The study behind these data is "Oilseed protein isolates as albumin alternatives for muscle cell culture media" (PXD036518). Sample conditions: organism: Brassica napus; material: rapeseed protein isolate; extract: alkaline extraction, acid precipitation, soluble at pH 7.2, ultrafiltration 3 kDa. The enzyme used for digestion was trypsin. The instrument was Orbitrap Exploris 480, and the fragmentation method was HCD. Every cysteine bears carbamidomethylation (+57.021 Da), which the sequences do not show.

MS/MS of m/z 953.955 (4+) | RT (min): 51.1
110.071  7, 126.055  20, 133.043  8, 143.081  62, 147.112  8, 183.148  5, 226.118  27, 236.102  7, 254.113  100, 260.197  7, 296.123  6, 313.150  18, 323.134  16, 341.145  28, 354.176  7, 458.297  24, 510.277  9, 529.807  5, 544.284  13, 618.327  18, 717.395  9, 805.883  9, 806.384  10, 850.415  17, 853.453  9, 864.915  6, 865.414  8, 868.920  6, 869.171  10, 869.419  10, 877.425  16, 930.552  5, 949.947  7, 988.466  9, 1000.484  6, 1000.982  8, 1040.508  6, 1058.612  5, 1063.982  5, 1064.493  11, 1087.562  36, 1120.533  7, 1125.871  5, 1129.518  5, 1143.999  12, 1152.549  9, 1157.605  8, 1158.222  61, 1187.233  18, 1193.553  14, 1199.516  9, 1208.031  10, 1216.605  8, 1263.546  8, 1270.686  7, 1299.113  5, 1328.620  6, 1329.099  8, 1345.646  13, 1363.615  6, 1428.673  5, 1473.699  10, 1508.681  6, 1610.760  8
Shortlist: {"[+27.9949]-PQSPQQRPPLLQQCCNELHQEEPLCVCPTLK": "60%", "PQS[+27.9949]PQQRPPLLQQCCNELHQEEPLCVCPTLK": "20%"}
These differ only in where the modification sits.
Measured neutral mass: 3811.791 Da
Peak annotations for the first candidate: 110.07 [imm. H], 126.06 [b1], 133.04 [imm. C(cam)], 147.11 [y1], 226.12 [a2], 236.10 [b2-H2O], 254.11 [b2], 260.20 [y2], 313.15 [a3], 323.13 [b3-H2O], 341.15 [b3], 354.18 [int PQQ], 458.30 [y4], 510.28 [int PQQR], 544.28 [y9(2+)], 618.33 [y5], 717.40 [y6], 805.88 [y13(2+)], 806.38 [y13(2+)+i], 850.42 [b7], 868.92 [y28(4+)], 869.17 [y28(4+)+i], 869.42 [y28(4+)+2i], 877.43 [y7], 988.47 [y24(3+)], 1040.51 [y25(3+)], 1063.98 [y17(2+)], 1064.49 [y17(2+)+i], 1087.56 [y9], 1125.87 [y27(3+)], 1144.00 [y18(2+)], 1157.61 [b10], 1158.22 [y28(3+)], 1187.23 [y29(3+)], 1199.52 [y19-NH3(2+)], 1208.03 [y19(2+)], 1216.61 [y10], 1263.55 [y20-NH3(2+)], 1270.69 [b11], 1345.65 [y11], 1363.62 [b22(2+)], 1473.70 [y12], 1610.76 [y13]